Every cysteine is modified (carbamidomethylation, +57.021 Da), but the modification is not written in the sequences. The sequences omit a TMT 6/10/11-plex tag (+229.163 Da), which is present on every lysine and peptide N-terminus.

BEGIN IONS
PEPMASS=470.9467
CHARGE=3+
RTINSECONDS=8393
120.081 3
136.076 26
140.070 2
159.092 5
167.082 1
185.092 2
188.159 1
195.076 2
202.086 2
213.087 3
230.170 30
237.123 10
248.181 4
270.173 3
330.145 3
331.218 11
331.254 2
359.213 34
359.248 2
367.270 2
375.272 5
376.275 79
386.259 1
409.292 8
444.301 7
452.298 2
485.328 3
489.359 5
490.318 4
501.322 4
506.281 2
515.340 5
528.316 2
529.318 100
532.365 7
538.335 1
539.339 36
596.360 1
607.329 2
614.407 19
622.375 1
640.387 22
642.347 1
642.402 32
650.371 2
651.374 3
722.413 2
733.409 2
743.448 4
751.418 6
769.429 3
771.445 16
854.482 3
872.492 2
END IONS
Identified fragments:
y1 +K 376.275
y2 +Y 539.339
y2²⁺ 270.173
y3 +T 640.387
y4 +E 769.429
b1 +E 359.213
b3 +LG 529.318
b4 +L 642.402
b5 +E 771.445
b6 +T 872.492
y1-NH3 359.248
y3-H2O 622.375
y4-H2O 751.418
b6-H2O 854.482
a1 331.218
a2 444.301
a3 501.322
a4 614.407
a5 743.448
imm(Y) 136.076
tag ion 230.170
Candidate sequences: {"ELGLETYK": "50%", "ELGIETYK": "50%"}
Leucine and isoleucine cannot be told apart here.

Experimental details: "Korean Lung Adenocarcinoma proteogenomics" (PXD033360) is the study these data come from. The sample analysed here came from Homo sapiens. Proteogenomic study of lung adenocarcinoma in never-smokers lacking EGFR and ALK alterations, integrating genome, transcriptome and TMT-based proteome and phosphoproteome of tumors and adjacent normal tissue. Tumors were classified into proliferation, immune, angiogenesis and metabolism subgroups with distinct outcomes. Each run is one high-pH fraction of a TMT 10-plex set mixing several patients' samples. The proteins had been digested by trypsin. These are HCD spectra acquired on Q Exactive.